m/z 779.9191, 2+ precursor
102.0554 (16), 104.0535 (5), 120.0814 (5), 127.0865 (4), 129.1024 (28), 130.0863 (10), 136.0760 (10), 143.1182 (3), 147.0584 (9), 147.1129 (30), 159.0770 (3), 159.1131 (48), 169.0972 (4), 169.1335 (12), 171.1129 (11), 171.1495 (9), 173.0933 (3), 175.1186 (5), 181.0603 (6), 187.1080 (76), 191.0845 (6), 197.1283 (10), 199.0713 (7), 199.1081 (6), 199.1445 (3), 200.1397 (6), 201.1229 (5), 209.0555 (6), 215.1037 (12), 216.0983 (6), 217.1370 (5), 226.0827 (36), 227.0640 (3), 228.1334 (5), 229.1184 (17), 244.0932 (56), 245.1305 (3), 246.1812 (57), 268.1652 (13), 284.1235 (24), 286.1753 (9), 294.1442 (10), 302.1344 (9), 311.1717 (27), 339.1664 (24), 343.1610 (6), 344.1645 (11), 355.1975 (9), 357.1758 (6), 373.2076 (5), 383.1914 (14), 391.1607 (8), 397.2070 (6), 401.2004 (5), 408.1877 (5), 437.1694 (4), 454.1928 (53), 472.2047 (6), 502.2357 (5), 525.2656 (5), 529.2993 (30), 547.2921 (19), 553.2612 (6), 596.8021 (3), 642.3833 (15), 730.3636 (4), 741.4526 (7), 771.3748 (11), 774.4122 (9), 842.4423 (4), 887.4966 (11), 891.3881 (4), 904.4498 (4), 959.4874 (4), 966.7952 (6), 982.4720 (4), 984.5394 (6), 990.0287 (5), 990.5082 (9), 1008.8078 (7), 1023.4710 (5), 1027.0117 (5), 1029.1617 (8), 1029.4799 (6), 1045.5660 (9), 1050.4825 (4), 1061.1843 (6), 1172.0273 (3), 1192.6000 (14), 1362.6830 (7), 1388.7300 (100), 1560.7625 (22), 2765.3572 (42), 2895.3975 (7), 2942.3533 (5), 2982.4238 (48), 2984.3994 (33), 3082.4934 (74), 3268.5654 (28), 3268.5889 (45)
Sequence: GLPVM[Oxidation]SAINLPAMTK (confident)
Modified residues: oxidation on M5; Calculated mass: 1557.8259 Da; Matched intensity: 18%; Bond coverage: 8 of 14
Marked peaks: 147.1129 (y1); 547.2921 (y5); 774.4122 (y7); 887.4966 (y8); 1045.5660 (y10); 1192.6000 (y11); 596.8021 (y11 2+); 1388.7300 (y13); 171.1129 (b2); 268.1652 (b3); 129.1024 (y1-H2O); 130.0863 (y1-NH3); 143.1182 (a2); 104.0535 (immonium M)

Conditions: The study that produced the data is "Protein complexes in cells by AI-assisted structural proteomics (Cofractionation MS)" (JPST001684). The material is from Bacillus subtilis subsp. subtilis str. 168. Experimental condition: strain: 168. Enzyme: trypsin. Measurements were performed with Q Exactive as the instrument.